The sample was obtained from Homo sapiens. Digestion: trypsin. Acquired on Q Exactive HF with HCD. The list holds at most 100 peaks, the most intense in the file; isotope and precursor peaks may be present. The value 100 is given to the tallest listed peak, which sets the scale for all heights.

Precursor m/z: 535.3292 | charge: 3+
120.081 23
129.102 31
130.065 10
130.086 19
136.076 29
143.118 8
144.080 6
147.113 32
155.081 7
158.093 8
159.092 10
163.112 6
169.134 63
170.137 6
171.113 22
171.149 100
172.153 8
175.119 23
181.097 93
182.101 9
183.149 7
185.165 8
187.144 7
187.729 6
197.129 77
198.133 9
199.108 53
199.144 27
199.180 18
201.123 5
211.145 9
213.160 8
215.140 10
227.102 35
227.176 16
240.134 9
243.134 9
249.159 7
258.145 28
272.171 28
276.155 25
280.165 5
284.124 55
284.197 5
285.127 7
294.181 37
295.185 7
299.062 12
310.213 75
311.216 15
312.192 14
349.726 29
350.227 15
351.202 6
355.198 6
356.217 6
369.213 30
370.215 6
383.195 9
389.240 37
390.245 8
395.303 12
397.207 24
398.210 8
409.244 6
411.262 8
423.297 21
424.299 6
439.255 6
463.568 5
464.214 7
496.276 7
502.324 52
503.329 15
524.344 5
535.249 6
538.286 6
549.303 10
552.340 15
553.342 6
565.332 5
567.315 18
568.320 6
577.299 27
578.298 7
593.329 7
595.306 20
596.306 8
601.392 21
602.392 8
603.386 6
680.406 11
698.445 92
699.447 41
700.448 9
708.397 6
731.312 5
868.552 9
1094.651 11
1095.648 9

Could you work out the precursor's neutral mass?
It comes to 1602.966 Da, via (m/z − 1.00728) × 3.

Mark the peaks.
ion	m/z
y1-H2O	129.102
y1-NH3	130.086
y1	147.113
a2	171.149
a2+i	172.153
b2	199.144
y2-H2O	258.145
y2	276.155
internal PEG	284.124
internal PEG+i	285.127
internal PTL-H2O	294.181
internal PTL-H2O+i	295.185
internal LPV	310.213
internal LPV+i	311.216
internal PTL	312.192
y6^2	349.726
y6^2+i	350.227
internal LLE	356.217
y3	389.240
y3+i	390.245
internal LPEG	397.207
internal LPEG+i	398.210
internal PTLP	409.244
internal VPTL	411.262
internal LPVL	423.297
internal LPVL+i	424.299
y4	502.324
y4+i	503.329
internal PTLPE	538.286
internal PVLLE	552.340
internal PVLLE+i	553.342
internal PEGLPV	593.329
internal PTLPEG	595.306
internal PTLPEG+i	596.306
y5	601.392
y5+i	602.392
y6	698.445
y6+i	699.447
y6+2i	700.448
y8	868.552
y10	1094.651
y10+i	1095.648

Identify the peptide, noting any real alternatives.
VVPTLPEGLPVLLEK
Confidence in the match: 99%

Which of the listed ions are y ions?
y1, y2, y3, y4, y5, y6, y8 and y10.

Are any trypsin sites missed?
None.

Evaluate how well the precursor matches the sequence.
+3.8 ppm, based on a calculated m/z of 535.3272.